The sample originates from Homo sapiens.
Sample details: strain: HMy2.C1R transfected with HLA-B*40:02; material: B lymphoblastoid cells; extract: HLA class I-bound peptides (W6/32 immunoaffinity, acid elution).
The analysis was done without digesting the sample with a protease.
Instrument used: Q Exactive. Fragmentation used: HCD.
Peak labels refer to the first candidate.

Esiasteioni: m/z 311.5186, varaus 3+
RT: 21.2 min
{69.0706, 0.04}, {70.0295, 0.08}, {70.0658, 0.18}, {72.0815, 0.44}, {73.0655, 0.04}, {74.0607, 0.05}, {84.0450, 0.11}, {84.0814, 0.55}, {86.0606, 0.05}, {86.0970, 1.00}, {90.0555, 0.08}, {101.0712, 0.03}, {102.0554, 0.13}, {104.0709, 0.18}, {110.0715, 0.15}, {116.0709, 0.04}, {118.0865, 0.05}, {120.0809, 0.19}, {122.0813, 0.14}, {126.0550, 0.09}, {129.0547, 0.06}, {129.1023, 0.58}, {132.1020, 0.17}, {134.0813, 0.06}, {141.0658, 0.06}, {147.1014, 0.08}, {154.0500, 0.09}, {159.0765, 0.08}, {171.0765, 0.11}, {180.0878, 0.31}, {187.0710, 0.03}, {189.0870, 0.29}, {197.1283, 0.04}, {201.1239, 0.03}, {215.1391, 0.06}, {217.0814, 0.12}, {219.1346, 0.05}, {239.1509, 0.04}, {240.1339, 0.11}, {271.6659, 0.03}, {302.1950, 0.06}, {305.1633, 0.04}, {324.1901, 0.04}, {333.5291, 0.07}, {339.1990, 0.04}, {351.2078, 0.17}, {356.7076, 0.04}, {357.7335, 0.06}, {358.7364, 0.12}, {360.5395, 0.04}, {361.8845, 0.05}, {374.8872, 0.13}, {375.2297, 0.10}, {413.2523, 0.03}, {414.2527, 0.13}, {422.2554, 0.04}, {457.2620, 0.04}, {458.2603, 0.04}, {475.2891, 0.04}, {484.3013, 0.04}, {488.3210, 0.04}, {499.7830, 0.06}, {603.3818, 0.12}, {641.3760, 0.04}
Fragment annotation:
y1 132.1020
y2 219.1346
y4 475.2891
y5 603.3818
y5++ 302.1950
y6++ 358.7364
b2 217.0814
b4 458.2603
y2-H2O 201.1239
y7-H2O++ 414.2527
a2 189.0870
Imm-E-H2O 84.0450
Imm-K-NH3 84.0814
Imm-L/I 86.0970
Imm-Q 101.0712
Imm-E 102.0554
Likeliest peptide: SEIKQKSL
Assignment confidence: 0.99
Formula: C40H73N11O14; Monoisotopic mass: 931.5338 Da; Precursor error: +0.1 ppm; Cleavages seen: 5 of 7; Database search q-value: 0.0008